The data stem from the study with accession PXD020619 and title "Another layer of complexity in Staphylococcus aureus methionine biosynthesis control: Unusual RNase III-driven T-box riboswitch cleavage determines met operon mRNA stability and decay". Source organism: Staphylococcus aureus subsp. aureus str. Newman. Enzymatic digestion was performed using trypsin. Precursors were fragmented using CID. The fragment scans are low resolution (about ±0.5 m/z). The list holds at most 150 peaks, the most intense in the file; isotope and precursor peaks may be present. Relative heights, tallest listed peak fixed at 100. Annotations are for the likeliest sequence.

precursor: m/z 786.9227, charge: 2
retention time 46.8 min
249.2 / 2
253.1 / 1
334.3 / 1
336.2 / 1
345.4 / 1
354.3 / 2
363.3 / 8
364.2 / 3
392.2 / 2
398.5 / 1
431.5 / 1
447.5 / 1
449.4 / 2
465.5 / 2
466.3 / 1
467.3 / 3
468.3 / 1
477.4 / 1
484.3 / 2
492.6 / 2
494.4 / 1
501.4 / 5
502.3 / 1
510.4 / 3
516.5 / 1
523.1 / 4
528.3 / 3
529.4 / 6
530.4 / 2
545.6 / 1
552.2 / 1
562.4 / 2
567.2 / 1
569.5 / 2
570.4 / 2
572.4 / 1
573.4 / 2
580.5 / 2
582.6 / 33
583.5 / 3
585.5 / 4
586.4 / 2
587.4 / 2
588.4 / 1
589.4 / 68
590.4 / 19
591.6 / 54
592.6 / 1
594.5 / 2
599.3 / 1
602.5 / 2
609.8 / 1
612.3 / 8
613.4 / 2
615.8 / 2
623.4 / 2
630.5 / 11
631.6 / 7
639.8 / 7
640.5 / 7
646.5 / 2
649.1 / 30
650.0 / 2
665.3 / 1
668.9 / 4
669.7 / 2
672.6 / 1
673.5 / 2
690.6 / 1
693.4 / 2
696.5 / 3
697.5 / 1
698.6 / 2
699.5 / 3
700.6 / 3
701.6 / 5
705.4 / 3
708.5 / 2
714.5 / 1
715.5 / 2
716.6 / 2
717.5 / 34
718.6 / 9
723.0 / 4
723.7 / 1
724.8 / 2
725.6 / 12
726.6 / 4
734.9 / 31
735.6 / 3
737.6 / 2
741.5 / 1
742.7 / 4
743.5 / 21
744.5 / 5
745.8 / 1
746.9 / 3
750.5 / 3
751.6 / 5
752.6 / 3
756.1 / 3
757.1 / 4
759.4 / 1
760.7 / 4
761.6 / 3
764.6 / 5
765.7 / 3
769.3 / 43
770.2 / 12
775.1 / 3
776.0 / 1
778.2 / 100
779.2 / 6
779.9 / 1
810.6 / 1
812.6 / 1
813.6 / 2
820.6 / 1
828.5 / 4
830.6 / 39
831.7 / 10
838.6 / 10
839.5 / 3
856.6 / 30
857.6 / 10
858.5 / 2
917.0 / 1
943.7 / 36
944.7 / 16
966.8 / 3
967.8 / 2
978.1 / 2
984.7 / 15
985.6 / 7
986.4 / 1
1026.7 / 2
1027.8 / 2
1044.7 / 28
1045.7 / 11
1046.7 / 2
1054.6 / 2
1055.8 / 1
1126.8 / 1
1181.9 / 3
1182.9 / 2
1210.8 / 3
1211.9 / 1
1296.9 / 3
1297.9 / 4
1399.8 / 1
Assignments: 363.3 (y3 +STR); 589.4 (y5 +PE); 717.5 (y6 +K); 830.6 (y7 +L); 943.7 (y8 +L); 1044.7 (y9 +T); 591.6 (y10++ +H); 1296.9 (y11 +D); 649.1 (y11++); 392.2 (b3 +YID); 529.4 (b4 +H); 630.5 (b5 +T); 743.5 (b6 +L); 856.6 (b7 +L); 984.7 (b8 +K); 1210.8 (b10 +PE); 1297.9 (b11 +S); 699.5 (y6-H2O); 1026.7 (y9-H2O); 582.6 (y10-H2O++); 612.3 (b5-H2O); 725.6 (b6-H2O); 838.6 (b7-H2O); 249.2 (a2); 501.4 (a4); 828.5 (a7); 778.2 (p-H2O++); 530.4 (b4 isotope); 590.4 (y5 isotope); 613.4 (b5-H2O isotope); 718.6 (y6 isotope); 726.6 (b6-H2O isotope); 744.5 (b6 isotope); 831.7 (y7 isotope); 839.5 (b7-H2O isotope); 857.6 (b7 isotope); 944.7 (y8 isotope); 985.6 (b8 isotope); 1045.7 (y9 isotope); 1211.9 (b10 isotope)
Suggested sequence: YIDHTLLKPESTR (very high, 99%)
Modifications: none; Elemental formula: C70H113N19O22; Mass error: +0.1 ppm; Matched intensity: 67%; Backbone bonds with an ion: 9 of 12; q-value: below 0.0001; Precursor neutral mass: 1571.831 Da